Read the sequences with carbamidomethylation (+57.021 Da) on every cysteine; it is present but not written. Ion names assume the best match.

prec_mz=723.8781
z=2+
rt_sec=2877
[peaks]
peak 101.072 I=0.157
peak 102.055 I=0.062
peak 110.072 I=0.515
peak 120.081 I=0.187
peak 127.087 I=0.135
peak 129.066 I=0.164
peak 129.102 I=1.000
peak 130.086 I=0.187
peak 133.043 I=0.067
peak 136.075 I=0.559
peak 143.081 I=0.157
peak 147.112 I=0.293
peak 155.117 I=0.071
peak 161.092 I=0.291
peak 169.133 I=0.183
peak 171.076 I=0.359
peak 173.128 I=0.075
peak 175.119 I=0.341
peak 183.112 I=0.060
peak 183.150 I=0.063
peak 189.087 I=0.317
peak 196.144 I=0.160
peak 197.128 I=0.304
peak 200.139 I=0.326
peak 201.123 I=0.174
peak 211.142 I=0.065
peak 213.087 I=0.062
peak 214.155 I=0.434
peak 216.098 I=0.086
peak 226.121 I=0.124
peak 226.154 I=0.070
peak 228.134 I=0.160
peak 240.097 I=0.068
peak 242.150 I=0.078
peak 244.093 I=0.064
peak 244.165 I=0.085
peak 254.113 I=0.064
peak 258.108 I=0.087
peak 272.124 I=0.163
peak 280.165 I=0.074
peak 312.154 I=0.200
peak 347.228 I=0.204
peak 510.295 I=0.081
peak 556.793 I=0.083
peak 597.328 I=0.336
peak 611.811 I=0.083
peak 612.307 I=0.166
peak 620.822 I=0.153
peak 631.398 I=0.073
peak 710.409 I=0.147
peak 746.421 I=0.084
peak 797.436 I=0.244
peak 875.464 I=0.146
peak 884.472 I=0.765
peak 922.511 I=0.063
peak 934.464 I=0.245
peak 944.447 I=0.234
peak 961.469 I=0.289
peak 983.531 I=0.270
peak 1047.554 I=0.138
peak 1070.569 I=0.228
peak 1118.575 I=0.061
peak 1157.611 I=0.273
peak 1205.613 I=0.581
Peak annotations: 147.11 (y1), 347.23 (y3), 510.30 (y4), 597.33 (y5), 710.41 (y6), 797.44 (y7), 884.47 (y8), 983.53 (y9), 1070.57 (y10), 1157.61 (y11), 189.09 (b2), 129.10 (y1-H2O), 130.09 (y1-NH3), 620.82 (y12-H2O 2+), 171.08 (b2-H2O), 272.12 (b3-H2O), 161.09 (a2), 136.08 (immonium Y)
Sequences that fit:
#1 TSTSSVSSISYSLK (very likely)
Modifications: none
Elemental formula: C61H103N15O25
Monoisotopic mass: 1445.7250 Da
Precursor error: +11.5 ppm
Matched intensity: 45%
Backbone bonds with an ion: 11 of 13
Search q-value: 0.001
Order not fixed by the main ion series: T1-S2, S12-L13

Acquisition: The sample was obtained from Dreissena polymorpha. Protease: trypsin. Data acquired on Q Exactive.